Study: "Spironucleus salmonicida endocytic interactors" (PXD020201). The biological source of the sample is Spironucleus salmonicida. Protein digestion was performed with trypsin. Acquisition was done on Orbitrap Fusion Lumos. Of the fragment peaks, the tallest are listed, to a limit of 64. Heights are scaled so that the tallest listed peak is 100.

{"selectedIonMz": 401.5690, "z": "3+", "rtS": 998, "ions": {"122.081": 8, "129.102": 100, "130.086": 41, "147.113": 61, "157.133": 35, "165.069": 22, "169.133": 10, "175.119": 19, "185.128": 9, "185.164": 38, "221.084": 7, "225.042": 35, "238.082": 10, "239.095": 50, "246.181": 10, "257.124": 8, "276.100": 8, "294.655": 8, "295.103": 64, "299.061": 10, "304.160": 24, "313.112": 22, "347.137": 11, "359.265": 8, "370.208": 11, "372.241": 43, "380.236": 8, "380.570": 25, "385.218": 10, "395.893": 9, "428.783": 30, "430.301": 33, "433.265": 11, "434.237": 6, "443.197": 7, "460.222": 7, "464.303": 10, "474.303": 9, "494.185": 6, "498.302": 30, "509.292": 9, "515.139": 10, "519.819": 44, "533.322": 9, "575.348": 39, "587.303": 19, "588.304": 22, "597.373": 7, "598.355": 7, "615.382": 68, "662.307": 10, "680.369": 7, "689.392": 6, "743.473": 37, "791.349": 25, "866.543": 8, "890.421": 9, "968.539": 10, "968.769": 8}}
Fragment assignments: 147.113 (y1 +K) | 246.181 (y2 +V) | 359.265 (y3 +L) | 430.301 (y4 +A) | 615.382 (y6 +GQ) | 743.473 (y7 +K) | 372.241 (y7++) | 428.783 (y8++ +I) | 464.303 (y9++ +A) | 276.100 (b2 +M(ox)Q) | 347.137 (b3 +A) | 460.222 (b4 +I) | 129.102 (y1-H2O) | 130.086 (y1-NH3) | 598.355 (y6-NH3) | 519.819 (y10-NH3++) | 443.197 (b4-NH3) | 380.236 (parent-CH4SO+++) | 395.893 (parent-NH3+++) | 257.124 (internal GQA) | 370.208 (internal GQAL) | 385.218 (internal KGQA)
Best match: M(ox)QAIKGQALVK
Est. probability: 0.99
Mods: oxidation on M1; Molecular formula: C52H95N15O15S; Precursor mass error: -0.1 ppm; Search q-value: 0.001; Measured neutral mass: 1201.685 Da